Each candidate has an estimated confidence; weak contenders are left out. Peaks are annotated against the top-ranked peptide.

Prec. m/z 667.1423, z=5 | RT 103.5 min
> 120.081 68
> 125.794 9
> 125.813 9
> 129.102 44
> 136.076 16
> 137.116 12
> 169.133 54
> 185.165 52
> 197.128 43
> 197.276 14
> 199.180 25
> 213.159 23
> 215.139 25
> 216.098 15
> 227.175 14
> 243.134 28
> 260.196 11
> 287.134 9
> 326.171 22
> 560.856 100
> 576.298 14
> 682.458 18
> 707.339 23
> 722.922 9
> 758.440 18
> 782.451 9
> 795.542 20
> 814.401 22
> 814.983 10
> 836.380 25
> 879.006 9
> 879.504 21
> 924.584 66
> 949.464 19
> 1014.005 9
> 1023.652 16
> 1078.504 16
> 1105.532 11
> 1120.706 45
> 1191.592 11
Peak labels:
260.196,y2
576.298,y5
707.339,y6
836.380,y7
949.464,y8
1078.504,y9
1191.592,y10
213.159,b2
814.401,b15²⁺
1014.005,b19²⁺
129.102,y1-H2O
185.165,a2
287.134,int. SQA
120.081,Imm-F
Proposed peptide: IVKPNGEKPDEFESGISQALLELEMNSDLK with an M+1 precursor, 90%
Calculated mass: 3329.6701 Da | Matched intensity: 35% | Backbone bonds with an ion: 10 of 29 | Protein match: Small ribosomal subunit protein eS7 (RPS7, P62081) | Location: 8-37 | Organism: Homo sapiens | Residues whose order the peaks leave open: I1-V2, K3-G15, I16-A19, N26-D28, L29-K30

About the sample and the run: The sample is from Homo sapiens. Sample conditions: material: Burkitt lymphoma cells; extract: whole proteome; method: Q Exactive LC-MS/MS. The proteins underwent trypsin digestion. Method used for fragmentation: HCD.